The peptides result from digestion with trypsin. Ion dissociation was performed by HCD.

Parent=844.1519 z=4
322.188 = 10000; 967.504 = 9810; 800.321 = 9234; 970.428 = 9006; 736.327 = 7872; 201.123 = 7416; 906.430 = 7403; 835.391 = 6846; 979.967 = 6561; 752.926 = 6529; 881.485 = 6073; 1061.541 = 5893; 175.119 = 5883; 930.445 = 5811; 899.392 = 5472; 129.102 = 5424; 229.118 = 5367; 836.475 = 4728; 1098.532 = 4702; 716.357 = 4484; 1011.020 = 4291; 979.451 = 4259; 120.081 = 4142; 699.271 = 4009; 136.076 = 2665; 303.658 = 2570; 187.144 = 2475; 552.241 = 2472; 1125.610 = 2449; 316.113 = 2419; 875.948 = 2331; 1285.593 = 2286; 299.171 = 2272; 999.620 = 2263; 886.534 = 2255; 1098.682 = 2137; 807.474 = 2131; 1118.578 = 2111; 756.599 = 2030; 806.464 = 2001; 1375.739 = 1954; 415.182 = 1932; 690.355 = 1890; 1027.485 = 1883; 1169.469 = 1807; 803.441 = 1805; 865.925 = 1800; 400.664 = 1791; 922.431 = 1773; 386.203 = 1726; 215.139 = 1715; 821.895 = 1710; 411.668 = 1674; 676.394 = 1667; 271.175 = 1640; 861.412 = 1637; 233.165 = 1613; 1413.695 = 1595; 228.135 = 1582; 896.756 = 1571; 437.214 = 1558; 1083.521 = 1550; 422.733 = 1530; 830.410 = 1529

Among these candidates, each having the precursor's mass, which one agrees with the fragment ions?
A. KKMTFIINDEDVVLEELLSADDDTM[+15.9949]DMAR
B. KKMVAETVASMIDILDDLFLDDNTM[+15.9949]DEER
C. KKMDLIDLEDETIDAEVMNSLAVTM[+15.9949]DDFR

Answer: C

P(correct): 99%
Marked peaks:
F immonium: 120.08
b2(2+): 129.10
y1: 175.12
internal-DAE: 316.11
y2: 322.19
internal-NSLA: 386.20
y6(2+): 400.66
internal-DAEV: 415.18
b7(2+): 422.73
y3: 437.21
y4: 552.24
y5: 699.27
b12(2+): 716.36
y6-CH4SO: 736.33
y6: 800.32
b14-NH3(2+): 821.90
b14(2+): 830.41
y7-CH4SO: 835.39
b15(2+): 865.93
y7: 899.39
y8-CH4SO: 906.43
b16(2+): 930.45
y8: 970.43
y9: 1083.52
b12-H2O: 1413.70